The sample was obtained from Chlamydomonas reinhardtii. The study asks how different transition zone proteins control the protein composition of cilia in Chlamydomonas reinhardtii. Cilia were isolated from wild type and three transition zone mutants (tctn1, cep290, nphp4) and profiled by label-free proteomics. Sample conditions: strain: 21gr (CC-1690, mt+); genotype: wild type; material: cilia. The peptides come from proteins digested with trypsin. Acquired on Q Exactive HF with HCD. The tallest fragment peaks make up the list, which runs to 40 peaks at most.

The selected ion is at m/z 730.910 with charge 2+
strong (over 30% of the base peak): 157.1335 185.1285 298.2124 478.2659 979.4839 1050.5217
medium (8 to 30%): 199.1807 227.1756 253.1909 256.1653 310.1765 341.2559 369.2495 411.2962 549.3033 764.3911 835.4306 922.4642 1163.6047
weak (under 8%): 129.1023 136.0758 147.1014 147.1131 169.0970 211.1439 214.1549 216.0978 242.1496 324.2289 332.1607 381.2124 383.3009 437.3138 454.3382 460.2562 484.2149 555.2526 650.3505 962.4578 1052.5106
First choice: ALLLAGSANTAPAYK - almost certain
Monoisotopic mass: 1459.8035 Da
Measured neutral mass: 1459.805 Da
Cleavage: one end was not made by the enzyme
Peak annotations:
y1 +K 147.11
y2 +Y 310.18
y3 +A 381.21
y4 +P 478.27
y5 +A 549.30
y6 +T 650.35
y7 +N 764.39
y8 +A 835.43
y9 +S 922.46
y10 +G 979.48
y11 +A 1050.52
y12 +L 1163.60
b2 +AL 185.13
b3 +L 298.21
b4 +L 411.30
y1-18 129.10
y4-18 460.26
y10-17 962.46
a2 157.13
a4 383.30
int. AP 169.10
int. LL-28 199.18
int. NT 216.10
int. LL 227.18
int. LAG 242.15
int. PAY 332.16
immonium Y 136.08